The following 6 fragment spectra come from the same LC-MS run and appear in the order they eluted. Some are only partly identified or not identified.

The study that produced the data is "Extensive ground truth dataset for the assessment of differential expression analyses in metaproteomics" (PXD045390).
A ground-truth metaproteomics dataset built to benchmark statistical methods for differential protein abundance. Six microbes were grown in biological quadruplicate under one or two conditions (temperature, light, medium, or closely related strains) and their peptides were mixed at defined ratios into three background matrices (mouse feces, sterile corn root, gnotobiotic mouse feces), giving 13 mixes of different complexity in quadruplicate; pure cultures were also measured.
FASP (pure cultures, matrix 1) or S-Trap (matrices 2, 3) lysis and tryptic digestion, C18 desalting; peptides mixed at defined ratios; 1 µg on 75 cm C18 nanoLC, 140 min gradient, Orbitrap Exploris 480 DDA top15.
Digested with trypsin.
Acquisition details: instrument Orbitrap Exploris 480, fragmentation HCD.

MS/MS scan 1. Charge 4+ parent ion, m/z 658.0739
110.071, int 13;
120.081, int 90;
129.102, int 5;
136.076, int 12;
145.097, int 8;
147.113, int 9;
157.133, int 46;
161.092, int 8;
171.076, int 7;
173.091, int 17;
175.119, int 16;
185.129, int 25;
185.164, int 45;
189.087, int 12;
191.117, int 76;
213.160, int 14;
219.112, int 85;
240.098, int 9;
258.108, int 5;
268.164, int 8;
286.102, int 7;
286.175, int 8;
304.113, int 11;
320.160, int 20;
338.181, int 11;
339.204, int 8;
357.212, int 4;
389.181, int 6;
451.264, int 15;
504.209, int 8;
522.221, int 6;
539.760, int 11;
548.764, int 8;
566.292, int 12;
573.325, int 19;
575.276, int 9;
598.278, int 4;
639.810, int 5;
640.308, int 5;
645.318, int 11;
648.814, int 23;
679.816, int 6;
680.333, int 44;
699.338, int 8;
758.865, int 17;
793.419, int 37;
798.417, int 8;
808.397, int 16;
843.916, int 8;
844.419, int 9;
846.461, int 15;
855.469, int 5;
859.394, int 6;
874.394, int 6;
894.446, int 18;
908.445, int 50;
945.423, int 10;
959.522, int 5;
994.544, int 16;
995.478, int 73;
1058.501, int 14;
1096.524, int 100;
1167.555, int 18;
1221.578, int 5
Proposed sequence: IVENALRDPFDHYLADNPNESAK at M+1
Estimated probability: 85%
Peak identities: y1 147.113 | y6 645.318 | y8 874.394 | y9 945.423 | y10 1058.501 | y11 1221.578 | y12 2+ 679.816 | y15 2+ 859.394 | b2 213.160 | y1-H2O 129.102 | a2 185.164 | immonium H 110.071 | immonium F 120.081 | immonium Y 136.076

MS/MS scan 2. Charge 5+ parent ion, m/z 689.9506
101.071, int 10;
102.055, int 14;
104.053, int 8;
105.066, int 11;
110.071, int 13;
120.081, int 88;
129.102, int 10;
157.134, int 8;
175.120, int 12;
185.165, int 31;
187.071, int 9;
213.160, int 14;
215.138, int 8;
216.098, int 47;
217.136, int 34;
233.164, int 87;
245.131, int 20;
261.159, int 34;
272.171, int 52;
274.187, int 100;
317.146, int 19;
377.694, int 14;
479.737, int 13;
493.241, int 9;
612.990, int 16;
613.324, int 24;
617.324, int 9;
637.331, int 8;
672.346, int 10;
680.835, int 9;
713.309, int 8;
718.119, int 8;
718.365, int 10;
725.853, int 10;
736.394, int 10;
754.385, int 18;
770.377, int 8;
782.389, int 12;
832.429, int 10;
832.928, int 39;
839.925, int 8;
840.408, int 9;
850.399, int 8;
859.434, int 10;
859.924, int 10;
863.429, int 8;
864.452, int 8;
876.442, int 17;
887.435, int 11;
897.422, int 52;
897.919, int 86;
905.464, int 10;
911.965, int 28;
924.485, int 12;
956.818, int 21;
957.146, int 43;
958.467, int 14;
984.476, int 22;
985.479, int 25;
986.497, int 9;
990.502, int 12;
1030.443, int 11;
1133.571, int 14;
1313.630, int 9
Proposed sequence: FLSQTPLATASHLTC[Carbamidomethyl]VGATKEETHQVVDTFR at M+1
Estimated probability: 85%
Peak identities: y1 175.120 | y5 637.331 | y6 736.394 | y7 864.452 | y11 2+ 680.835 | y15 2+ 859.434 | y26 3+ 956.818 | y27 3+ 990.502 | b2 261.159 | y8-NH3 984.476 | a2 233.164 | SQT internal 317.146 | immonium Q 101.071 | immonium E 102.055 | immonium H 110.071 | immonium F 120.081 | y26 3+ 13C 957.146 | y8-NH3 13C 985.479

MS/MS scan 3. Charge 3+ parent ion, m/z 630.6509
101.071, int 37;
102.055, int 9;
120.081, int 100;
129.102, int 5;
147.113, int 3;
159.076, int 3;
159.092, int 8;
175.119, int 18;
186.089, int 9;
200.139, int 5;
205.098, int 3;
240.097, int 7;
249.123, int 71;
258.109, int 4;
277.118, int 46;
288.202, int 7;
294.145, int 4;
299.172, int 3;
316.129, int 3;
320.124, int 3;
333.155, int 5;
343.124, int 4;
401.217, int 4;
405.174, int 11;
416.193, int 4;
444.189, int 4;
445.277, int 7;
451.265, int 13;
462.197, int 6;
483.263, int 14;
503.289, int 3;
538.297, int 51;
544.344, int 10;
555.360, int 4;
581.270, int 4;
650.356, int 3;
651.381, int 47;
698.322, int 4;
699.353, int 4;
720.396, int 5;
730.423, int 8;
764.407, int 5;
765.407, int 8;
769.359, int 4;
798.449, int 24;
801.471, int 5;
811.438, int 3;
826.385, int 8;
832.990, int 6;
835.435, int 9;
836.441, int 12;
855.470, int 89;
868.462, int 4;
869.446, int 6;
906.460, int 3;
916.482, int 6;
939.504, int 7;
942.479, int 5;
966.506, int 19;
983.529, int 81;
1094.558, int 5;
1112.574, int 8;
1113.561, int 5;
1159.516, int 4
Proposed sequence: FHGLDQAGFDAWVAQVK at M+1
Estimated probability: 95%
Peak identities: y1 147.113 | y4 445.277 | y5 544.344 | y6 730.423 | y7 801.471 | y8 916.482 | b6 698.322 | b7 769.359 | b8 826.385 | b11 1159.516 | y1-H2O 129.102 | immonium Q 101.071 | immonium F 120.081 | immonium W 159.092

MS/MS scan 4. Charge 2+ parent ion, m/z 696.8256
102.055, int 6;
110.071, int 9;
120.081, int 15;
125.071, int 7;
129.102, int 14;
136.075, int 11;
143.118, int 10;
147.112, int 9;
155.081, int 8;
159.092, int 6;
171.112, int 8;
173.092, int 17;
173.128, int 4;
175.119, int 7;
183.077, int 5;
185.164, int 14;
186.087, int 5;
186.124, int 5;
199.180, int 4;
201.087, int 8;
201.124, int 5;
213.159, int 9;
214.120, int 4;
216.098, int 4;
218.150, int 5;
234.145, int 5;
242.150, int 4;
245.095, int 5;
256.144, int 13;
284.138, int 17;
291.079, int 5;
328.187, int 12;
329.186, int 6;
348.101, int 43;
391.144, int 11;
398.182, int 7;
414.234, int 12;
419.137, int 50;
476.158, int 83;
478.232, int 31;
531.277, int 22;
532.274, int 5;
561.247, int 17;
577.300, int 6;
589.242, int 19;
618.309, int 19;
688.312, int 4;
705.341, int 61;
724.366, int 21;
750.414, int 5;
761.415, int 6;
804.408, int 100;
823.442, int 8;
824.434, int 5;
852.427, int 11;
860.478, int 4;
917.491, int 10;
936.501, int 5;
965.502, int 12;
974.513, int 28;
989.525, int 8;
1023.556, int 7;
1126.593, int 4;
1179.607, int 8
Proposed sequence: C[Pyro-carbamidomethyl]FGAGIVSSPSEAK
Estimated probability: 75%
Peak identities: y1 147.112 | y2 218.150 | y5 531.277 | y6 618.309 | y7 705.341 | y8 804.408 | y9 917.491 | y10 974.513 | b2 291.079 | b3 348.101 | b4 419.137 | b5 476.158 | b6 589.242 | b7 688.312 | y1-H2O 129.102 | y2-NH3 201.124 | a4 391.144 | a6 561.247 | GI-CO internal 143.118 | GI internal 171.112 | EA-CO internal 173.092 | EA-H2O internal 183.077 | IV-CO internal 185.164 | GAG internal 186.087 | EA internal 201.087 | IV internal 213.159 | AGI internal 242.150 | immonium E 102.055 | immonium F 120.081

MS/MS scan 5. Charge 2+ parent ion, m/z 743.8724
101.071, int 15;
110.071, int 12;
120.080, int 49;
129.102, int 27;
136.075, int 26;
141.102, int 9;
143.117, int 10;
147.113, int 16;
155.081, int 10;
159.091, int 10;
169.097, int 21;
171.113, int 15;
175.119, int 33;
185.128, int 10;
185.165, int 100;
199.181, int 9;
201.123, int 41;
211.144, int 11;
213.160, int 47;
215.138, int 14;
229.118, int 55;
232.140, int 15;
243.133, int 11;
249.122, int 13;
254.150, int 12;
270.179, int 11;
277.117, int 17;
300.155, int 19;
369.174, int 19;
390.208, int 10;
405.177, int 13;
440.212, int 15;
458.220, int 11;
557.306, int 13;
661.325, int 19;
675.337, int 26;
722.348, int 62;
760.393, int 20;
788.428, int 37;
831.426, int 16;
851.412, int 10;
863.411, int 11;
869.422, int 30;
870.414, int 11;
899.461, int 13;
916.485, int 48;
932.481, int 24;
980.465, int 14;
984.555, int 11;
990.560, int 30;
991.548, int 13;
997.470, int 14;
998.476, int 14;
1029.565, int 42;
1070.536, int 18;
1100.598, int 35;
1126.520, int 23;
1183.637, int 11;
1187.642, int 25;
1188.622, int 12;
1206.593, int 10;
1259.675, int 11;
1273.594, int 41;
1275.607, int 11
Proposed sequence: VIFEQFPYWEK at M+1
Estimated probability: 99%
Peak identities: y1 147.113 | y5 722.348 | y6 869.422 | y7 997.470 | y8 1126.520 | y9 1273.594 | b2 213.160 | y1-H2O 129.102 | y6-H2O 851.412 | y7-NH3 980.465 | a2 185.165 | FEQ internal 405.177 | immonium Q 101.071 | immonium F 120.080 | immonium Y 136.075 | immonium W 159.091 | y7 13C 998.476

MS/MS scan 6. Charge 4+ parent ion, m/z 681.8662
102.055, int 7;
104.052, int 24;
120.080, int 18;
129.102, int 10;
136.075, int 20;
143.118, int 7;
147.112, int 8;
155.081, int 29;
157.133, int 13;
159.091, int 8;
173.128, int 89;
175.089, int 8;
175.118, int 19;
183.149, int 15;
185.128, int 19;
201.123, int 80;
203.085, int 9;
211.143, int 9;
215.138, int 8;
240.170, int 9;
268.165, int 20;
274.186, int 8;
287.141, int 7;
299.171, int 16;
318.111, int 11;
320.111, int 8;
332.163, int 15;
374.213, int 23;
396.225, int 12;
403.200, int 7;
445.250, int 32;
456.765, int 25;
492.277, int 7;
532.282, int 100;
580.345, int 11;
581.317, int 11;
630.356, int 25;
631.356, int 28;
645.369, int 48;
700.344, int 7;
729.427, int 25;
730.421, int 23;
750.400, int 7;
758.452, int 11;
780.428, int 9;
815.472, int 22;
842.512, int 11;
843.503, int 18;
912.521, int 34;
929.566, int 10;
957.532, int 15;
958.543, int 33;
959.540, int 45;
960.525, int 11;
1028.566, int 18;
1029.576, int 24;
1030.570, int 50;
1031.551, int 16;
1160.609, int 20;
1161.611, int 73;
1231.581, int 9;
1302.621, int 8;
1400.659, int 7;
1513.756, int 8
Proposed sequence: LANPIAAEMSDMRPSLLPGLLSAAQR at M+2
Estimated probability: 99%
Peak identities: y1 175.118 | y3 374.213 | y4 445.250 | y5 532.282 | y6 645.369 | y7 758.452 | y8 815.472 | y9 912.521 | y9 2+ 456.765 | b2 185.128 | b3 299.171 | b4 396.225 | b6 580.345 | b8 780.428 | b13 1400.659 | b5-NH3 492.277 | a2 157.133 | LPG internal 268.165 | immonium E 102.055 | immonium M 104.052